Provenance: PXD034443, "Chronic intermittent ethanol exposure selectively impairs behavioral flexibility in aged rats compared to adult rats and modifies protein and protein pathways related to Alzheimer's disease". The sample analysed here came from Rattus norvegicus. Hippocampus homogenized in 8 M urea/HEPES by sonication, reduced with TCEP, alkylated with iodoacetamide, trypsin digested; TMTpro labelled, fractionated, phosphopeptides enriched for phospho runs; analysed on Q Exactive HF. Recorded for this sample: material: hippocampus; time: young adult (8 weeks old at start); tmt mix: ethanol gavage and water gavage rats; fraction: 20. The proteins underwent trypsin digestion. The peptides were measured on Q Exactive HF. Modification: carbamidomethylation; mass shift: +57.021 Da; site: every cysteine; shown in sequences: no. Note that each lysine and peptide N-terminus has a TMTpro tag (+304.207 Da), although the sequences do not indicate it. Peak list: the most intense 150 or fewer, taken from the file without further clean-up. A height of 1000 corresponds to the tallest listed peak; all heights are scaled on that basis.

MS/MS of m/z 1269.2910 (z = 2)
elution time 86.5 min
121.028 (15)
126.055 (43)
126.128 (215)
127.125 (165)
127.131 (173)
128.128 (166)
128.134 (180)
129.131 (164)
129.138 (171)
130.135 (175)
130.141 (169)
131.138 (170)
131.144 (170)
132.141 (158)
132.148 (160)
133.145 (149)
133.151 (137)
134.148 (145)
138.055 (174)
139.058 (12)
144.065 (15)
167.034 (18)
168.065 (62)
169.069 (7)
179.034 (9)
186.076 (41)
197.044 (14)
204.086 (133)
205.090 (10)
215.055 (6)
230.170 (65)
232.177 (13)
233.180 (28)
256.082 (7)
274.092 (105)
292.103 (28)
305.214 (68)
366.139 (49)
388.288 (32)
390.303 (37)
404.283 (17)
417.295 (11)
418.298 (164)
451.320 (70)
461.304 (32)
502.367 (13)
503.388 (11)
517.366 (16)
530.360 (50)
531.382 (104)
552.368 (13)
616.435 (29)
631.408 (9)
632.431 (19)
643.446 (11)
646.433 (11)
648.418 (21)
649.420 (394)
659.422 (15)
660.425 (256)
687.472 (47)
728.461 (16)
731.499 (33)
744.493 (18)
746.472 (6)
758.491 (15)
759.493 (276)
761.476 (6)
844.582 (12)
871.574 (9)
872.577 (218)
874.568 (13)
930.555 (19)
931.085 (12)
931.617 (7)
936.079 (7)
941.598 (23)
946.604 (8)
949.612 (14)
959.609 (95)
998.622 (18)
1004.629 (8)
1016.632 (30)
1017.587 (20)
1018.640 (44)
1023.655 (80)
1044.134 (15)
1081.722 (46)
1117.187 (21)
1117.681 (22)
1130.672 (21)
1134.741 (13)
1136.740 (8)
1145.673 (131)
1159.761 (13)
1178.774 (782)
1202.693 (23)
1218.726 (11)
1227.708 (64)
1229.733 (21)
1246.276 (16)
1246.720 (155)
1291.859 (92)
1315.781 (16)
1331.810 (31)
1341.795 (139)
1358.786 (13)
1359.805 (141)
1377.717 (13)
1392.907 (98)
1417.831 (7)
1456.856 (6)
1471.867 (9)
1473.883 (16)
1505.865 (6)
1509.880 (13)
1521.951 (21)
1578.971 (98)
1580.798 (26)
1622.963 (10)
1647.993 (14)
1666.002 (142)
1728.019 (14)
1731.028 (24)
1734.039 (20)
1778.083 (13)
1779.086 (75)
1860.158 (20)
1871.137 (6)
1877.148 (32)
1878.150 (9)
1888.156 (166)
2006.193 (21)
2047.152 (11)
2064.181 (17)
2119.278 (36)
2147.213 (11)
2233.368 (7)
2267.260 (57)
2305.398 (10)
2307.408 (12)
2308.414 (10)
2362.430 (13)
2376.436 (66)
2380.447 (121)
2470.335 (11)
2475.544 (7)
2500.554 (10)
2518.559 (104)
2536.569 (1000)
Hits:
#1 LLEVLSGETLPKPTK (prob. 0.99)
Modified residues: only the fixed ones
Elemental formula: C98[13C]21H204N20[15N]6O32
Precursor mass error: +0.5 ppm
Intensity explained: 66%
Bonds covered: 14 of 14
Protein: Spectrin beta chain, non-erythrocytic 2 (Sptbn2, Q9QWN8)
Location: 94-108
Taxon: Rattus norvegicus
Precursor neutral mass: 2536.567 Da
Fragment ions:
- reporter, 126.128
- reporter, 127.125
- reporter, 127.131
- reporter, 128.128
- reporter, 128.134
- reporter, 129.131
- reporter, 129.138
- reporter, 130.135
- reporter, 130.141
- reporter, 131.138
- reporter, 131.144
- reporter, 132.141
- reporter, 132.148
- reporter, 133.145
- reporter, 133.151
- reporter, 134.148
- whole tag, 305.214
- a1, 390.303
- b1, 418.298
- y1, 451.320
- internal PK-CO, 502.367
- a2, 503.388
- internal PK, 530.360
- b2, 531.382
- y2, 552.368
- y3-H2O, 631.408
- a3, 632.431
- internal LPK, 643.446
- y3, 649.420
- b3, 660.425
- internal PKPT, 728.461
- a4, 731.499
- internal TLPK, 744.493
- b4, 759.493
- y8(2+), 761.476
- a5, 844.582
- b5, 872.577
- a6, 931.617
- b12-H2O(2+), 936.079
- b6-H2O, 941.598
- b6, 959.609
- b7-H2O, 998.622
- b7, 1016.632
- b14(2+), 1044.134
- y4, 1081.722
- a8, 1117.681
- b8, 1145.673
- y5, 1178.774
- a9, 1218.726
- b9, 1246.720
- y6, 1291.859
- a10, 1331.810
- b10-H2O, 1341.795
- b10, 1359.805
- y7, 1392.907
- b11, 1456.856
- y8, 1521.951
- y9, 1578.971
- y10-H2O, 1647.993
- y10, 1666.002
- y11, 1779.086
- y12-H2O, 1860.158
- b12-H2O, 1871.137